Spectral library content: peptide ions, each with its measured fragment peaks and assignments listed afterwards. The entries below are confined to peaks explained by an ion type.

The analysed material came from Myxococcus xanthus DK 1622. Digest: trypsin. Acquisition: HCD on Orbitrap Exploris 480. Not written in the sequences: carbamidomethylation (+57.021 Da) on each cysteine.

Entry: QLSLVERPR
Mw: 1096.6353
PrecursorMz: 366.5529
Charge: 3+
mz_array: [255.144, 272.172, 279.162, 311.174, 312.157, 328.696, 360.549, 385.238, 411.246, 419.748, 420.245, 424.257, 428.754, 485.298, 540.293, 557.315, 639.358]
intensity_array: [15, 216, 65, 22, 26, 287, 937, 160, 16, 26, 19, 28, 999, 89, 69, 25, 58]
ann: ["y2-17", "y2", "y4^2", "b3-18", "b3-17", "y5^2", "precursor-18^3", "y6^2", "y3-17", "y7-18^2", "y7-17^2", "b4-18", "y7^2", "y8^2", "y4-17", "y4", "y5-17"]
Probability: 99%